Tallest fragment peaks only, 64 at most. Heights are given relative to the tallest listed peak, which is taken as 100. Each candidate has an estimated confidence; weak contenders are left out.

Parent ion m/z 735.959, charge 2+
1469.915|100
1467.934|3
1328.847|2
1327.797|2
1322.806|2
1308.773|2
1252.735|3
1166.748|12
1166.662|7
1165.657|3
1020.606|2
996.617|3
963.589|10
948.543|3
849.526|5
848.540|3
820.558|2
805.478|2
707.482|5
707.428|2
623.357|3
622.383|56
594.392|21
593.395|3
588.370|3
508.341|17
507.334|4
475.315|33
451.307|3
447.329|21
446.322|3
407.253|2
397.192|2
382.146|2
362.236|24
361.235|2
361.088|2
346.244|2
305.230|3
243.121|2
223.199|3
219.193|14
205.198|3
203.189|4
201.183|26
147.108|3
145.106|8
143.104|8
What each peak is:
| m/z | ion |
|---|---|
| 622.383 | b3 |
| 475.315 | b2 |
| 362.236 | b1 |
| 594.392 | a3 |
| 447.329 | a2 |
| 508.341 | y2 |
| 963.589 | b6 |
| 849.526 | y5 |
| 848.540 | b5 |
| 623.357 | y3 |
| 996.617 | y6 |
| 820.558 | a5 |
| 1020.606 | b7 |
Peptide call: (+304.21)-GLFIIDGK(+304.21)
Certainty: 98%
Could also be: nothing close
Modified residues: an iTRAQ 8-plex tag on the N-terminus and an iTRAQ 8-plex tag on K8
Calculated mass: 1469.9067 Da
Bonds covered: 6 of 7
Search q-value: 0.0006
Protein match: Peroxiredoxin-2 (PRDX2, P32119)
Location: 128-135
Organism: Homo sapiens

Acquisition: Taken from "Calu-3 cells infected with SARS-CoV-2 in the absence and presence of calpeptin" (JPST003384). This one is from Homo sapiens. Experimental condition: strain: Calu-3; material: cells. Enzymatic digestion was performed using trypsin. The instrument was TripleTOF 5600.